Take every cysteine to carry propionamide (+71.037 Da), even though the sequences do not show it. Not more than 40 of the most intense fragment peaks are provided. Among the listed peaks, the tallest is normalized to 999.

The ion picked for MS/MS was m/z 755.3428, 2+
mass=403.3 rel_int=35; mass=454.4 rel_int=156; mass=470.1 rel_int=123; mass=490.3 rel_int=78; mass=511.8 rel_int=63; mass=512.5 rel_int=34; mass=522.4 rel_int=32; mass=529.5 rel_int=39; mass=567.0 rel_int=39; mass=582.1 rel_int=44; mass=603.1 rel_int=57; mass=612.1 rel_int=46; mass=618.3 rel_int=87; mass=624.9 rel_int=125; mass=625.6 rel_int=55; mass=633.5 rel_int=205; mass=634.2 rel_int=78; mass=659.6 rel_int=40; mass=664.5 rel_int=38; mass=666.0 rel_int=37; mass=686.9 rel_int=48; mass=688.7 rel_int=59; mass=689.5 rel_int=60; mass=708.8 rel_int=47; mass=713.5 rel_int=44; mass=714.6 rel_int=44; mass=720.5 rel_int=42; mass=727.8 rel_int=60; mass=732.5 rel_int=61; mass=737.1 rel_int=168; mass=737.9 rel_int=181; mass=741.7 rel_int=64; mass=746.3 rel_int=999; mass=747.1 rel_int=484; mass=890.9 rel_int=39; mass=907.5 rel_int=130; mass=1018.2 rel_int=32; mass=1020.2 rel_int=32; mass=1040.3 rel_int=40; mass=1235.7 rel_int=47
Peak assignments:
mz,ion
403.3,y_3 +QQK
490.3,y_4 +S
618.3,y_5 +K
689.5,y_6 +A
907.5,y_8 +FA
454.4,y_8²⁺
511.8,y_9²⁺ +D
633.5,y_11²⁺ +QD
603.1,b_5
1235.7,b_11
470.1,b_4-H2O
746.3,parent-H2O²⁺
Likeliest peptide: EDQDDFAAKSQQK 99%
PTMs: none
Formula: C62H96N18O26
Mass error: -2.2 ppm
Matched intensity: 50%
Cleavages seen: 8 of 12
Species: Eubacterium maltosivorans
Measured neutral mass: 1508.671 Da
Residues the ladder does not order: E1-D2, Q3-D4, F6-A7, Q12-K13

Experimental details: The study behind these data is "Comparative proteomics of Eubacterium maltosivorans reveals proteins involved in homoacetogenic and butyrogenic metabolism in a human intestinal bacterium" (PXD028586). This one is from Eubacterium maltosivorans. Sample details: material: cells; time: late exponential phase. Digestion of the proteins employed trypsin. Precursors were fragmented using CID; instrument: LTQ Orbitrap. The fragment scans are low resolution (about ±0.5 m/z).